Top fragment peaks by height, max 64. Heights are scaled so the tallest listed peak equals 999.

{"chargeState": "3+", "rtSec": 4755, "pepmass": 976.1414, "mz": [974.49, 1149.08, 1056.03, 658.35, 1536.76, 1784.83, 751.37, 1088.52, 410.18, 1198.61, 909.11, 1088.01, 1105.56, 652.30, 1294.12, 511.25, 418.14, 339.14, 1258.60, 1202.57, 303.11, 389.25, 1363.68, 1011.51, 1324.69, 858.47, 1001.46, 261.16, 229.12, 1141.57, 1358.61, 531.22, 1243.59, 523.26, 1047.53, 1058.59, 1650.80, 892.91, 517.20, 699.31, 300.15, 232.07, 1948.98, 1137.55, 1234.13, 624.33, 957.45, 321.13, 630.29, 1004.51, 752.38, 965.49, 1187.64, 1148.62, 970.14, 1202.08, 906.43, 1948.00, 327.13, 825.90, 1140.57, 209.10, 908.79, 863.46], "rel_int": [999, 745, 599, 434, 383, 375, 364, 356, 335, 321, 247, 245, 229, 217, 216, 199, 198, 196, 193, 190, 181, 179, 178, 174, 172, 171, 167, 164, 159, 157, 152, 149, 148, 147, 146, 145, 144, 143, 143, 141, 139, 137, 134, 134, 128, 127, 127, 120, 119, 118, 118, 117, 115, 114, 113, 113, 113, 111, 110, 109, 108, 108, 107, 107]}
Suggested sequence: LDAC[+57.0215]AVSVYPSLNPDHESLSLPGDTLR - fairly confident
PTMs: carbamidomethylation on C4; Molecular formula: C126H200N34O44S; Calculated monoisotopic mass: 2925.4178 Da; Intensity explained: 54%; Cleavages seen: 16 of 26; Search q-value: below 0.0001; Source protein: Cadherin domain-containing protein (100118623, A0A7M7IVW8); Location: 660-686; Organism: Nasonia vitripennis
Peak identities:
389.25: y3
658.35: y6
858.47: y8
1058.59: y10
1187.64: y11
1324.69: y12
1536.76: y14
1650.80: y15
825.90: y15^2+
1948.00: y18
974.49: y18^2+
1056.03: y19^2+
1105.56: y20^2+
1149.08: y21^2+
1198.61: y22^2+
1234.13: y23^2+
229.12: b2
300.15: b3
531.22: b5
630.29: b6
965.49: y18-18^2+
1047.53: y19-17^2+
1140.57: y21-17^2+
699.31: b7-18
1258.60: b12-18
970.14: precursor-18^3+
232.07: int. AC[+57.0215]
303.11: int. AC[+57.0215]A
327.13: int. NPD
418.14: int. DAC[+57.0215]A

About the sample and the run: This sample is of Nasonia vitripennis origin. The digestion used trypsin. The measurements were made on Q Exactive HF.